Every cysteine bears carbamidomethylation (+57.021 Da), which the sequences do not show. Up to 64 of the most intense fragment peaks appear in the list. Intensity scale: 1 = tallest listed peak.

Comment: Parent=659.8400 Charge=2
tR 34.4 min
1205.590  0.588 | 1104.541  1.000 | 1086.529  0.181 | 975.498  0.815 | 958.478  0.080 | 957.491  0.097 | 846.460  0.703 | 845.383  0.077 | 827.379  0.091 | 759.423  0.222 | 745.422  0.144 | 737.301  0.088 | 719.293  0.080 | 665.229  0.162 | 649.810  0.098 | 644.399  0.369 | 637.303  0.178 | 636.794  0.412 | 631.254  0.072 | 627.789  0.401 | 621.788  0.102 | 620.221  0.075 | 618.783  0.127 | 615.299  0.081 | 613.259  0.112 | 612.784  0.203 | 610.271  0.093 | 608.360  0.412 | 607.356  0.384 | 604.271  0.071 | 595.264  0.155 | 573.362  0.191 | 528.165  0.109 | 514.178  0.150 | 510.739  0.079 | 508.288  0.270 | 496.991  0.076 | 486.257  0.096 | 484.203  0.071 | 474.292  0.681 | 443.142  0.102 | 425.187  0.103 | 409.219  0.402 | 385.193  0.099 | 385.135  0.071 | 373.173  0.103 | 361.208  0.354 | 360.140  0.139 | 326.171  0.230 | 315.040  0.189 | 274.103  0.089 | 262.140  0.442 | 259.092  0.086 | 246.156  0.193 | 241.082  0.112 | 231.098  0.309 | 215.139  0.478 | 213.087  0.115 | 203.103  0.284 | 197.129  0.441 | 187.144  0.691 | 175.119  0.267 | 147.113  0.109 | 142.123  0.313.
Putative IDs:
  ITEESDAVLVDK (confidence 99%)
PTMs: none; Chemical formula: C56H95N13O23; Error: -0.7 ppm; Intensity explained: 60%; Bond coverage: 11 of 11; Protein match: Caveolae-associated protein 1 (CAVIN1, Q6NZI2); Protein positions: 375-386; Observed mass: 1317.665 Da; Order not fixed by the main ion series: none
Peak labels: y1 (147.113), y2 (262.140), y3 (361.208), y4 (474.292), y5 (573.362), y6 (644.399), y7 (759.423), y8 (846.460), y9 (975.498), y10 (1104.541), y11 (1205.590), b2 (215.139), b8 (845.383), b9 (958.478), y9-H2O (957.491), y10-H2O (1086.529), b2-H2O (197.129), b3-H2O (326.171), b8-H2O (827.379), a2 (187.144), internal-TE-CO (203.103), internal-TE-H2O (213.087), internal-TE (231.098), internal-EE-H2O (241.082), internal-EE (259.092), internal-SDA (274.103), internal-TEE (360.140), internal-SDAV (373.173)

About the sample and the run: The sample under study is from Homo sapiens. Fragmented by HCD.